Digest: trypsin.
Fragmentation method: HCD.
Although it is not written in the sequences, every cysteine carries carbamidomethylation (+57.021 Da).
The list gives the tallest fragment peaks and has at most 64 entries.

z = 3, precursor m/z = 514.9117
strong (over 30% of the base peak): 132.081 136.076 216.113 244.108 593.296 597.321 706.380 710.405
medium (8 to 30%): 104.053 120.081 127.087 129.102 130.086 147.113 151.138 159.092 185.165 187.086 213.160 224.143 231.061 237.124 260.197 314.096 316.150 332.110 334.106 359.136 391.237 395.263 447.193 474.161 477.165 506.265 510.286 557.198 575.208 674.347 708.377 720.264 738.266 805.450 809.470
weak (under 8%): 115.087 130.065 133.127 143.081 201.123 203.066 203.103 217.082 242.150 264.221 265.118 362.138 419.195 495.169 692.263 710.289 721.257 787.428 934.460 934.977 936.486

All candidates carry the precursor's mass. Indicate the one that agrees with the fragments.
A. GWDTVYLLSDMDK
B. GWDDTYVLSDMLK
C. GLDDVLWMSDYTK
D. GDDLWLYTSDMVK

Final answer: B, GWDDTYVLSDMLK. b and y ions with a match: 3 for A, 12 for B, 1 for C and 1 for D.

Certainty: very strong
Assigned peaks:
- imm M, 104.053
- y1-H2O, 129.102
- y1-NH3, 130.086
- imm Y, 136.076
- y1, 147.113
- imm W, 159.092
- int. VL-CO, 185.165
- int. LS, 201.123
- int. SD, 203.066
- int. VL, 213.160
- a2, 216.113
- int. DT, 217.082
- int. DD, 231.061
- int. TY-CO, 237.124
- b2, 244.108
- y2, 260.197
- int. TY, 265.118
- int. DDT-H2O, 314.096
- int. LSD, 316.150
- int. DDT, 332.110
- int. SDM, 334.106
- b3, 359.136
- y3, 391.237
- int. LSDM, 447.193
- b4, 474.161
- int. DDTY, 495.169
- y4, 506.265
- b5-H2O, 557.198
- b5, 575.208
- y5, 593.296
- y6, 706.380
- b6-H2O, 720.264
- b6, 738.266
- y7, 805.450